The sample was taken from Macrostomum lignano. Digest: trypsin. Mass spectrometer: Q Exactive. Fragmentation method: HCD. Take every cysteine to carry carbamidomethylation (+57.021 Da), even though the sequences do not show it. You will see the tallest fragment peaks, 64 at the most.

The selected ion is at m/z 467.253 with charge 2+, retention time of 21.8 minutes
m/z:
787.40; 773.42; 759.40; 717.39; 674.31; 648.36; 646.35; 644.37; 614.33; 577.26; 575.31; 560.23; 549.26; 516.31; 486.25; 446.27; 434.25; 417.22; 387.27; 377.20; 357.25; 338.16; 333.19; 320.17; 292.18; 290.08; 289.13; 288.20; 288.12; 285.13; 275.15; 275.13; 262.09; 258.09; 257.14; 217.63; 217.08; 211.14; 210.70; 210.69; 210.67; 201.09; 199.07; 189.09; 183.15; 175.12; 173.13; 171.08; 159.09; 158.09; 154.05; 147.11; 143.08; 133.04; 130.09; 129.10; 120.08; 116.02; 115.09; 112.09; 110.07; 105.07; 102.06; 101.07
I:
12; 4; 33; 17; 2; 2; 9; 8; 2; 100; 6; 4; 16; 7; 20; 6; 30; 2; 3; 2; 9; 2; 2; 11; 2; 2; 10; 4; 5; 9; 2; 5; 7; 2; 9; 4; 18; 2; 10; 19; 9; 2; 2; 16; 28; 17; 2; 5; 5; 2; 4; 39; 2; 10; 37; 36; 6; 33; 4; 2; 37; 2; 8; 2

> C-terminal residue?
Lysine [K].

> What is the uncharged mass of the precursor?
In daltons, 932.491, from (m/z − 1.00728) × 2.

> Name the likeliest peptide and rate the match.
RYPCPIK, 0.95

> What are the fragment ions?
112.09: immonium R-NH3, 129.10: y1-H2O, 130.09: y1-NH3, 133.04: immonium C(cam), 147.11: y1, 289.13: b4++, 292.18: a2, 320.17: b2, 357.25: y3, 417.22: b3, 549.26: a4, 560.23: b4-NH3, 577.26: b4, 614.33: y5, 674.31: b5, 759.40: a6, 787.40: b6

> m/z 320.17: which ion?
The peak at m/z 320.17 comes from b2, that is, the first 2 residues (RY), charge 1+.

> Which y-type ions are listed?
y1, y3 and y5.